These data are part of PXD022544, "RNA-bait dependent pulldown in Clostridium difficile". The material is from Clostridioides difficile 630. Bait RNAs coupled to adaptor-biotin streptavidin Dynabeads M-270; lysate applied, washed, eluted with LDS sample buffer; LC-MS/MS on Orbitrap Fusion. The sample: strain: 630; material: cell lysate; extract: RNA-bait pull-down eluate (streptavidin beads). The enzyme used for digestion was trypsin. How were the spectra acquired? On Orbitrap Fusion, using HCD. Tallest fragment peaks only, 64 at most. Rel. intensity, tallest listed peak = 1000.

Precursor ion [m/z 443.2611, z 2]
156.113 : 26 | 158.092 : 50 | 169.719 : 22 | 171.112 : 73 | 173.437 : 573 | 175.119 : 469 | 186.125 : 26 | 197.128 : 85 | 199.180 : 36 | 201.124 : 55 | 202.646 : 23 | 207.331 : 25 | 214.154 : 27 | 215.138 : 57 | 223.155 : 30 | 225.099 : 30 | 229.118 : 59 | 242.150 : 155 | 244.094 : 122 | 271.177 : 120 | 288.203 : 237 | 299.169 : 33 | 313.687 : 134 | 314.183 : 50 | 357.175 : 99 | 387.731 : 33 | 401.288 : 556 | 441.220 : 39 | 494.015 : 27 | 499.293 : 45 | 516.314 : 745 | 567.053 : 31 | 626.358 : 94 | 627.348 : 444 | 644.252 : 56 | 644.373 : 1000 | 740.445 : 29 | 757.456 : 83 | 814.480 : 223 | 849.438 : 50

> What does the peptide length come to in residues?
Residue count: 8.

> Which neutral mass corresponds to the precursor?
Using (m/z − 1.00728) × 2, the mass is 884.508 Da.

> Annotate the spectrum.
y1 +R (175.119), y2 +L (288.203), y3 +I (401.288), y4 +D (516.314), y5 +Q (644.373), y6 +L (757.456), y7 +G (814.480), b3 +AGL (242.150), y1-NH3 (158.092), y2-NH3 (271.177), y5-H2O (626.358), y5-NH3 (627.348), y5-H2O^2+ (313.687), a3 (214.154), int GL (171.112), int DI-CO (201.124), int DI (229.118), int QD (244.094), int GLQ (299.169), int LQD (357.175)

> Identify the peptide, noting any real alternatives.
AGLQDILR
Estimated confidence: 0.99
Lower-ranked matches: n/a